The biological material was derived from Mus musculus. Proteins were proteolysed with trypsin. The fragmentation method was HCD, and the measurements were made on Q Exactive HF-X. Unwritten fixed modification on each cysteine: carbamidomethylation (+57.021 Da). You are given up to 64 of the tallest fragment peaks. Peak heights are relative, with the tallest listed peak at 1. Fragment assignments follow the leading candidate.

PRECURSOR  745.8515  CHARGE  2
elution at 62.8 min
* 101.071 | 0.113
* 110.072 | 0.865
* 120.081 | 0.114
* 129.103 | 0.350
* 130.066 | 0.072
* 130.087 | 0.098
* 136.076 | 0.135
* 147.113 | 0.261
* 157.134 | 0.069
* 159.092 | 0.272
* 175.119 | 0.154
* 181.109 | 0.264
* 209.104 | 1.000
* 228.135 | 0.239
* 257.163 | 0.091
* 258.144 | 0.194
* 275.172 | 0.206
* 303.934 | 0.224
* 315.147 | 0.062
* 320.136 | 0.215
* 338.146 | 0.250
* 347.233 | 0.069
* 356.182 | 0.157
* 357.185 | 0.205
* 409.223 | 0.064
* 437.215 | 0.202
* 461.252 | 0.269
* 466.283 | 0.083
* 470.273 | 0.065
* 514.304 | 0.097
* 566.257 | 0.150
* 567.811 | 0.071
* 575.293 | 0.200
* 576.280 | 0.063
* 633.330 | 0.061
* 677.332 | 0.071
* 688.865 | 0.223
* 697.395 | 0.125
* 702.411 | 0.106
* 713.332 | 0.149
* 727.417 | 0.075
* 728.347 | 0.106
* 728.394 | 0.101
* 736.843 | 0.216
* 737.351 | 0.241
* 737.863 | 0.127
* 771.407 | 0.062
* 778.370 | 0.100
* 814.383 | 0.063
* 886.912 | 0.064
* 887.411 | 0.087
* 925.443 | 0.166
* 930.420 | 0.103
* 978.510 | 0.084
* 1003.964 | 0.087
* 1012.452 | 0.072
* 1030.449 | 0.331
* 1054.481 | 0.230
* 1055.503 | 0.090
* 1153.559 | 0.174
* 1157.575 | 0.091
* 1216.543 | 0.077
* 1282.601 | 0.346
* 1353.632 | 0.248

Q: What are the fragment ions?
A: 101.07 Imm-Q, 110.07 Imm-H, 120.08 Imm-F, 129.10 y1-18, 130.09 y1-17, 147.11 y1, 159.09 Imm-W, 181.11 a2, 209.10 b2, 257.16 y2-18, 258.14 y2-17, 275.17 y2, 315.15 internal WQ, 320.14 b3-18, 338.15 b3, 409.22 a4, 437.22 b4, 461.25 y3, 566.26 b5, 576.28 y4, 677.33 y5, 713.33 b6, 736.84 parent-18^2, 737.35 parent-18^2 M+1, 778.37 y6, 814.38 b7, 925.44 y7, 1012.45 b9-18, 1030.45 b9, 1054.48 y8, 1153.56 y9, 1216.54 b10, 1282.60 y10, 1353.63 y11

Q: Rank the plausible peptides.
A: HAEVEFTTDWQK (confidence 0.99)

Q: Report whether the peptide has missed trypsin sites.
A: No missed cleavages.

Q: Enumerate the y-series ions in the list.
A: y1, y2, y3, y4, y5, y6, y7, y8, y9, y10 and y11.

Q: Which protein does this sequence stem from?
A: CCA tRNA nucleotidyltransferase 1, mitochondrial (Trnt1, Q8K1J6), residues 135 to 146.